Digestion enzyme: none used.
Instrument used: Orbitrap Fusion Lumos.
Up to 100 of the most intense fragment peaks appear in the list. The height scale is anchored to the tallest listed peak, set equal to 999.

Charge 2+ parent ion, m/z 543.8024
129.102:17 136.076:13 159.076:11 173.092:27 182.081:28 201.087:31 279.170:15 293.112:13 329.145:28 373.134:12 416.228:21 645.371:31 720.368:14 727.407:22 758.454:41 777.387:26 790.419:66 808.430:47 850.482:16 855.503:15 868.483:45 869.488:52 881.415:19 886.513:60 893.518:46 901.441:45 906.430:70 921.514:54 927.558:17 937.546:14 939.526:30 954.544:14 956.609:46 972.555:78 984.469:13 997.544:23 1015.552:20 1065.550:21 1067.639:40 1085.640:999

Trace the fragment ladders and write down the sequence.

The precursor ion (m/z 543.8024, charge 2+) has a neutral mass of 1085.590 Da.

Here is the y series, read from the C-terminus and starting from water plus a proton (19.018):
y2 279.170: +260.152 = perhaps F + L/I (order unknown)
y3 416.228: +137.058 = H
y5 645.371: +229.143 = perhaps K + T (order unknown)
y6 758.454: +113.083 = L/I
y7 886.513: +128.059 = Q
y8 1015.552: +129.039 = E
Last y ion to MH+: 71.05 = A

b ladder, starting at 1.007 for a proton, read from the N-terminus:
b2 201.087: +200.080 = perhaps A + E, or C + P (order unknown)
b3 329.145: +128.058 = Q
b? 808.430: +479.285 = an unread stretch
b? 921.514: +113.084 = L/I
From the last b ion to the whole peptide (MH+ - H2O): 147.07 = F

That gives AEQL<gap 229.143>HLF; these steps do not settle the rest. L is written for L/I.

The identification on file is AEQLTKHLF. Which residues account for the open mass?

229.143 Da is TK, whose residues add up to 229.143.
Peptide mass: 1085.587 Da (calculated).

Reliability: very high
Peak labels:
- 173.092: a2
- 201.087: b2
- 279.170: y2
- 329.145: b3
- 416.228: y3
- 645.371: y5
- 758.454: y6
- 790.419: b7-H2O
- 808.430: b7
- 869.488: y7-NH3
- 886.513: y7
- 893.518: a8
- 921.514: b8
- 997.544: y8-H2O
- 1015.552: y8